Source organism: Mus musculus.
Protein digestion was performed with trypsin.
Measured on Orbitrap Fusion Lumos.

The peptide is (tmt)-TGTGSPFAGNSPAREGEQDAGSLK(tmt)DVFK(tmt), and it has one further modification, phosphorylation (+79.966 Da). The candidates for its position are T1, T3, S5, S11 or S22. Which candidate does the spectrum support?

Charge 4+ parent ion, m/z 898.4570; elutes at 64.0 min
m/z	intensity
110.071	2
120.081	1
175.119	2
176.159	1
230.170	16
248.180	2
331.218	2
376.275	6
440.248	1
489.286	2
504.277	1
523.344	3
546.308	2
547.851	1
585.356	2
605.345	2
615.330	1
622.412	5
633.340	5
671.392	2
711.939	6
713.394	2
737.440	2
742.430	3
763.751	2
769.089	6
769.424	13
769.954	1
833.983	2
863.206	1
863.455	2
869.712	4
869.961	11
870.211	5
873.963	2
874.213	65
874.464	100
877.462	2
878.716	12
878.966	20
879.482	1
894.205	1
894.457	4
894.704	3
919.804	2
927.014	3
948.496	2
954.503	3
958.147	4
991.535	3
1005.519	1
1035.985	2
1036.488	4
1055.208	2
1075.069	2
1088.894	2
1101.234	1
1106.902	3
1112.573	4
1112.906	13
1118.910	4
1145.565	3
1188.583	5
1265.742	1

When tested against b5+ at 633.340, b7+ at 877.462 and b8+ at 948.496, the placement at S11 holds and the placement at S5 does not. What is seen for b4+ at 546.308, b5+ at 633.340 and b7+ at 877.462 fits S11 and does not fit T3. b1+ at 331.218, b4+ at 546.308 and b5+ at 633.340 can be matched with the modification on S11, but not with it on T1. Site assignment: S11 ((tmt)-TGTGSPFAGNS(ph)PAREGEQDAGSLK(tmt)DVFK(tmt)).

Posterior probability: 99%
Fragment assignments:
  376.28 y1+
  523.34 y2+
  622.41 y3+
  737.44 y4+
  547.85 y5++
  711.94 y9++
  769.09 y17+++
  331.22 b1+
  489.29 b3+
  546.31 b4+
  633.34 b5+
  877.46 b7+
  948.50 b8+
  1005.52 b9+
  615.33 b5-H2O+
  1188.58 b11-H3PO4+
  1035.99 b19-H3PO4++
  605.35 a5+
  873.96 precursor-H3PO4++++
  894.21 precursor-NH3++++
  120.08 imm. F
  230.17 intact tag
  769.42 y17+++ iso1
  894.46 precursor-NH3++++ iso1
  894.70 precursor-NH3++++ iso2
  1036.49 b19-H3PO4++ iso1